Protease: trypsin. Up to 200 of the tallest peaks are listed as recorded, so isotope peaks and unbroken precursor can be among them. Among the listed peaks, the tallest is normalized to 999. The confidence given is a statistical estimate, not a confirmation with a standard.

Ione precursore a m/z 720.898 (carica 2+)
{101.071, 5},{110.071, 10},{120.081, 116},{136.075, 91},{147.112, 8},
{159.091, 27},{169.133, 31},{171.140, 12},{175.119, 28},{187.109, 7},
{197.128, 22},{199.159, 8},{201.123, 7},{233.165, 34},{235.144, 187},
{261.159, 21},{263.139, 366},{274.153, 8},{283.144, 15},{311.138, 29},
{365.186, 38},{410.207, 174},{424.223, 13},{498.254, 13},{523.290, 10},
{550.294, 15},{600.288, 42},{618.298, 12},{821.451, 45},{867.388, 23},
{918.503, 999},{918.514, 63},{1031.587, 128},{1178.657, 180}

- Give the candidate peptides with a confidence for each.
  VYFLPVTAEFVR
ID confidence: almost certain

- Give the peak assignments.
  175.119 y1; 550.294 y4; 821.451 y7; 918.503 y8; 1031.587 y9; 1178.657 y10; 263.139 b2; 410.207 b3; 523.290 b4; 235.144 a2; 169.133 int PV-CO; 197.128 int PV; 201.123 int VT; 233.165 int FL-CO; 261.159 int FL; 283.144 int YF-CO; 311.138 int YF; 424.223 int YFL; 498.254 int PVTAE; 120.081 imm F; 136.075 imm Y

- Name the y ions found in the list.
  y1, y4, y7, y8, y9 and y10.

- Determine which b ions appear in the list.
  b2, b3 and b4.